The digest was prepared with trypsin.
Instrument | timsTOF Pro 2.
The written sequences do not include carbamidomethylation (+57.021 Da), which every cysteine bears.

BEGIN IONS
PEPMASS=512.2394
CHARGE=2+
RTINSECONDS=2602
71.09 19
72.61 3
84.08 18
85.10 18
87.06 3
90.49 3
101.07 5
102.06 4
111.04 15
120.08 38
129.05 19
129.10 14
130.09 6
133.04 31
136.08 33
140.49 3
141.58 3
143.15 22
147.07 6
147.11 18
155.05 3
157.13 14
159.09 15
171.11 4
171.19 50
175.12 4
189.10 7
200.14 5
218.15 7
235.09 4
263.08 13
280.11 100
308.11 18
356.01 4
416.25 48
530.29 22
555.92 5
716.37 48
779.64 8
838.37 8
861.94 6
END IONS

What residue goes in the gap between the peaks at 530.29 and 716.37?
The spacing comes out at 186.08. That corresponds to tryptophan (W), residue mass 186.08.

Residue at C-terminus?
Lysine [K].

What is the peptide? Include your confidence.
CFWNPTAK
Confidence in the match: confident
Lower-ranked matches: none

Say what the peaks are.
84.08 = imm K-NH3, 87.06 = imm N, 120.08 = imm F, 129.10 = y1-H2O, 130.09 = y1-NH3, 133.04 = a1, 147.11 = y1, 159.09 = imm W, 200.14 = y2-H2O, 218.15 = y2, 280.11 = a2, 308.11 = b2, 416.25 = y4, 530.29 = y5, 716.37 = y6

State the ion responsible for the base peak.
Peak at m/z 280.11, assigned a2: the first 2 residues (CF), charge 1+, minus CO.

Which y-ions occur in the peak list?
y1, y2, y4, y5 and y6.